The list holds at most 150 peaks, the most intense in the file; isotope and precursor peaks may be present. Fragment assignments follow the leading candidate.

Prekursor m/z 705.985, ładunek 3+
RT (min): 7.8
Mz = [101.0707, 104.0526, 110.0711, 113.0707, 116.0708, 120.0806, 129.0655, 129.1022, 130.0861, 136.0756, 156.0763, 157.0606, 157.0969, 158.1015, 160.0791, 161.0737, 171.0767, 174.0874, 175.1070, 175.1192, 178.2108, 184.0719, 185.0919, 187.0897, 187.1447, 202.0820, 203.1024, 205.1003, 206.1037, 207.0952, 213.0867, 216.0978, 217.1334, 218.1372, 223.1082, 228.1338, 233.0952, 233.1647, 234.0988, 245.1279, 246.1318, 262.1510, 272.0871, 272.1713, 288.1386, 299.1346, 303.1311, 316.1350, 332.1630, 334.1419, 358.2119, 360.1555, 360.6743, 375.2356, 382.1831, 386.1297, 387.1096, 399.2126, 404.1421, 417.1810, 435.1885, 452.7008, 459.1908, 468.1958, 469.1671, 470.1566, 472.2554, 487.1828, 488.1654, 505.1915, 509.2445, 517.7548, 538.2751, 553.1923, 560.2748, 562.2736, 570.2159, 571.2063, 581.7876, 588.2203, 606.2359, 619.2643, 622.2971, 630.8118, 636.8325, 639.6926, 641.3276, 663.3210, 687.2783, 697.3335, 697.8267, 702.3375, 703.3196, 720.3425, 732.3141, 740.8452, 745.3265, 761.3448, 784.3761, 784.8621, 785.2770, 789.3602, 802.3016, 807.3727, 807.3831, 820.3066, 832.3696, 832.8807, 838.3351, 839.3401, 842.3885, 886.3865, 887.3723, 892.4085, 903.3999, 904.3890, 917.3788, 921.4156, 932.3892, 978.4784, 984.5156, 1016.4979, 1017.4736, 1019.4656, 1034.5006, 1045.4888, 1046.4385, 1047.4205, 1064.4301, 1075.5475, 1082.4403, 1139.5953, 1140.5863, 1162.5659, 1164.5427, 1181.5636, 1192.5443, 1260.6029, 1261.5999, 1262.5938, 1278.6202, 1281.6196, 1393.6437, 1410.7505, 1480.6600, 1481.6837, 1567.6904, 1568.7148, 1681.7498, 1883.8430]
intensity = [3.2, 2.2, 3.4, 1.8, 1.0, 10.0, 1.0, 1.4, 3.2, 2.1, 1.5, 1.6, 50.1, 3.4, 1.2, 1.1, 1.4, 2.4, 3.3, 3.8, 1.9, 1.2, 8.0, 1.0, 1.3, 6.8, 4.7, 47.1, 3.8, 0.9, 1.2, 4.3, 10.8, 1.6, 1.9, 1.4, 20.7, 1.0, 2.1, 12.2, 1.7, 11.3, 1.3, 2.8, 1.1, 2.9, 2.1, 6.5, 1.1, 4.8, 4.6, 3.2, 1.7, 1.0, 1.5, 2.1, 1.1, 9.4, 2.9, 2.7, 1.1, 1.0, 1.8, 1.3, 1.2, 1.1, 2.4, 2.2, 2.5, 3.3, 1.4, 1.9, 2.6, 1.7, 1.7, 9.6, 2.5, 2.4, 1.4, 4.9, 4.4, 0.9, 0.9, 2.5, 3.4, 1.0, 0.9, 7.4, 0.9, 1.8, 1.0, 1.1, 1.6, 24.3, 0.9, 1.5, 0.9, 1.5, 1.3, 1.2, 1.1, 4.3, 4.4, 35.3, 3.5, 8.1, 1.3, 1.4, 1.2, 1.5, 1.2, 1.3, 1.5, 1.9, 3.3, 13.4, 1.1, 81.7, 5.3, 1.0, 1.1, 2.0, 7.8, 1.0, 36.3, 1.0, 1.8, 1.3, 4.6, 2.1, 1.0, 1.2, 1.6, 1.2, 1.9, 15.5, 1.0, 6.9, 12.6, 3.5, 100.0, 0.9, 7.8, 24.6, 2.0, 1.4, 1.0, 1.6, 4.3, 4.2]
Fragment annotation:
- y1 +R, 175.1192
- y2 +S, 262.1510
- y3 +H, 399.2126
- y4 +Y, 562.2736
- y5 +T, 663.3210
- y5^2, 332.1630
- y6 +G, 720.3425
- y6^2, 360.6743
- y7 +S, 807.3727
- y8 +N, 921.4156
- y9 +L, 1034.5006
- y9^2, 517.7548
- y10 +F, 1181.5636
- y11 +P, 1278.6202
- y12 +D, 1393.6437
- y12^2, 697.3335
- y13^2 +S, 740.8452
- y15 +NS, 1681.7498
- y17 +TT, 1883.8430
- b2 +TM, 233.0952
- b3 +T, 334.1419
- b4 +T, 435.1885
- b10, 1082.4403
- y2-NH3, 245.1279
- y3-NH3, 382.1831
- y6-H2O, 702.3375
- y6-NH3, 703.3196
- y7-H2O, 789.3602
- y8-H2O, 903.3999
- y8-NH3, 904.3890
- y8-NH3^2, 452.7008
- y9-H2O, 1016.4979
- y9-NH3, 1017.4736
- y9-NH3^2, 509.2445
- y10-NH3, 1164.5427
- y11-H2O, 1260.6029
- y11-NH3, 1261.5999
- y11-H2O^2, 630.8118
- y15-H2O^2, 832.3696
- b3-H2O, 316.1350
- b4-H2O, 417.1810
- b8-H2O, 820.3066
- b10-H2O, 1064.4301
- a2, 205.1003
- int NS-CO, 174.0874
- int TT-CO, 175.1070
- int NS-H2O, 184.0719
- int DP-CO, 185.0919
- int NS, 202.0820
- int TT, 203.1024
- int DP, 213.0867
- int TN, 216.0978
- int LN, 228.1338
- int TNS, 303.1311
- int PFL, 358.2119
- int DPF, 360.1555
- int NSSD, 404.1421
- int PFLN, 472.2554
- imm. M, 104.0526
- imm. H, 110.0711
- imm. F, 120.0806
- imm. Y, 136.0756
- a2 isotope, 206.1037
- b2 isotope, 234.0988
- y2-NH3 isotope, 246.1318
- y11-NH3 isotope, 1262.5938
Sequences that fit: {"TMTTNSSDPFLNSGTYHSR": 0.99}
PTMs: none; Theoretical neutral mass: 2114.9327 Da; Share of listed intensity explained: 73%; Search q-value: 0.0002; Measured neutral mass: 2114.933 Da

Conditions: Digestion protease: trypsin. For these measurements the instrument was Orbitrap Fusion Lumos.